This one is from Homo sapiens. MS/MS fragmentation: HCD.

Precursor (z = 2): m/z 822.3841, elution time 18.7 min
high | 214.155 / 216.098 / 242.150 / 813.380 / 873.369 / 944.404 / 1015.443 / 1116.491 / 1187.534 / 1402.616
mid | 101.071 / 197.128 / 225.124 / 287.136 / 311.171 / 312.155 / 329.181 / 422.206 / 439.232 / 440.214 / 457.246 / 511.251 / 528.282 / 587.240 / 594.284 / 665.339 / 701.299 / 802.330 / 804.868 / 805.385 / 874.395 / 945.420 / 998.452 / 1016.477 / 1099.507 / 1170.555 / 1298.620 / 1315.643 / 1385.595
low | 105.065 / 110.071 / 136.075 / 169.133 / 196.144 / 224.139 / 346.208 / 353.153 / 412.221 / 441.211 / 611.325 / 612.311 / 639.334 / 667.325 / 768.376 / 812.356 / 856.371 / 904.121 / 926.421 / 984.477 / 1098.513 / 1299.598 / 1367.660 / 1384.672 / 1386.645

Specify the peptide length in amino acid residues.
It contains 16 residues.

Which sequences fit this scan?
QLSQATAAATNHTTDN
P(correct): 99%

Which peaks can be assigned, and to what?
101.071  a1
110.071  immonium H
214.155  a2
216.098  internal-SQ
224.139  b2-18
225.124  b2-17
242.150  b2
287.136  internal-SQA
311.171  b3-18
312.155  b3-17
329.181  b3
439.232  b4-18
440.214  b4-17
457.246  b4
511.251  b5-17
528.282  b5
587.240  y5
802.330  y7
813.380  parent-18^2+
873.369  y8
944.404  y9
1015.443  y10
1116.491  y11
1187.534  y12
1385.595  y14-17
1402.616  y14

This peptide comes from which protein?
Lysine--tRNA ligase (KARS1, Q15046), residues 47 to 62.

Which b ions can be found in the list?
b2, b3, b4 and b5.

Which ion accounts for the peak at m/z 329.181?
m/z: 329.181 | Ion: b3 | Description: the first 3 residues (QLS), charge 1+